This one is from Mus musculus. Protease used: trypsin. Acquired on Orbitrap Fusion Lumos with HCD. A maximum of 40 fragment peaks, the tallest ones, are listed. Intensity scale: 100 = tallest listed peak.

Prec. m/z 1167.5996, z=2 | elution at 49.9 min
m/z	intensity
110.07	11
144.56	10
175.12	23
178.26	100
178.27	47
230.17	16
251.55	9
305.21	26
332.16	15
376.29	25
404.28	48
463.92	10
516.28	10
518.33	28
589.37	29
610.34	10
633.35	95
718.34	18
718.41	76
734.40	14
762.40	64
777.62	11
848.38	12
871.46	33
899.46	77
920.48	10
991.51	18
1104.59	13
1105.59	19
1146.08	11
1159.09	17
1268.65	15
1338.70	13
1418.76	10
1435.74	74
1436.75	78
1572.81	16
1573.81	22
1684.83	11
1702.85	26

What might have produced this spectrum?
(+304.21)-VNDEHPAYLASDEITTVR 99%

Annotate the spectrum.
633.35,b3
1436.75,y13 M+1
899.46,b5
718.41,y6
1435.74,y13
762.40,b4
404.28,b1
871.46,a5
589.37,y5
518.33,b2
305.21,whole tag
376.29,a1
175.12,y1
1573.81,y14 M+1
991.51,y9
1159.09,prec-NH3²⁺
1572.81,y14
332.16,internal PAY
734.40,a4
1104.59,y10
1338.70,y12
1684.83,y15-NH3
110.07,immonium H
516.28,internal PAYLA
920.48,y8

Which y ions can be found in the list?
y1, y5, y6, y8, y9, y10, y12, y13 and y14.

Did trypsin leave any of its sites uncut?
None.

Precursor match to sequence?
A theoretical m/z of 1167.5985 puts the error at +1.0 ppm.

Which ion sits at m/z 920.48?
m/z 920.48 represents y8, namely the last 8 residues (SDEITTVR), charge 1+.